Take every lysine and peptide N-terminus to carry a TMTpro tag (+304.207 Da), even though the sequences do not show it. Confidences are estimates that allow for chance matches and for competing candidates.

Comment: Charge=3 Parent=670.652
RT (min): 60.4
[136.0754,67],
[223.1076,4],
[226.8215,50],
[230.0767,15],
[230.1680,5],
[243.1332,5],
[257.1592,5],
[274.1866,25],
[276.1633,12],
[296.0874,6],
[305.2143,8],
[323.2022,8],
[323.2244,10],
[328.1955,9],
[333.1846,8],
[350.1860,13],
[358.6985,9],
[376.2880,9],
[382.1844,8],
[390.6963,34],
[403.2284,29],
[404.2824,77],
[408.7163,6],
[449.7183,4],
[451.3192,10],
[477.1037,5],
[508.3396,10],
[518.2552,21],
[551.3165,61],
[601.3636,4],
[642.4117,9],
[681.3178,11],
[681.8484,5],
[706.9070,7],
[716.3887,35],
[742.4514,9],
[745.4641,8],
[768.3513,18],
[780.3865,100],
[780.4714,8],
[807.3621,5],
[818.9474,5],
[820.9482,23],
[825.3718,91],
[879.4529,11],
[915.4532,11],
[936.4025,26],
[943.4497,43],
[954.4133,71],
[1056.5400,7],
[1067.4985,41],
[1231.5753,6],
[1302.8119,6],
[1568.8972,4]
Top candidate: VM[Oxidation]NDYLEGSYDEVR
Reliability: 0.99
PTMs: oxidation on M2
Formula: C80[13C]7H133N19[15N]2O31S
Theoretical neutral mass: 2008.9373 Da
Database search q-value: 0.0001
From protein: ATP synthase gamma chain (atpG, Q6MGM6)
Residues whose order the peaks leave open: N3-D4, V13-R14
Explained peaks: 274.1866 y2, 403.2284 y3, 518.2552 y4, 681.3178 y5, 768.3513 y6, 825.3718 y7, 954.4133 y8, 1067.4985 y9, 404.2824 b1, 551.3165 b2, 780.3865 b4, 943.4497 b5, 1056.5400 b6, 257.1592 y2-NH3, 807.3621 y7-H2O, 936.4025 y8-H2O, 601.3636 b3-CH4SO, 716.3887 b4-CH4SO, 879.4529 b5-CH4SO, 376.2880 a1, 915.4532 a5, 230.0767 int ND, 243.1332 int LE, 136.0754 immonium Y, 305.2143 tag ion

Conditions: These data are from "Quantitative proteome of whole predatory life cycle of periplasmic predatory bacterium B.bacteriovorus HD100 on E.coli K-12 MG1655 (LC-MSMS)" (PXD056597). The material is from Bdellovibrio bacteriovorus HD100. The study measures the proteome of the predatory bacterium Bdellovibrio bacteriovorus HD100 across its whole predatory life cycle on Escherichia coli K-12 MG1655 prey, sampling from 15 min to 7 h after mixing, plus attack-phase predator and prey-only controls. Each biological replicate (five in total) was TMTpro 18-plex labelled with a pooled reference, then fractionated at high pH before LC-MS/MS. Experimental condition: strain: HD100 and K-12 MG1655; material: cell pellet; genotype: wild type; medium: Ca/HEPES buffer. Proteolysis was carried out with trypsin. The mass spectrometer was Orbitrap Fusion Lumos.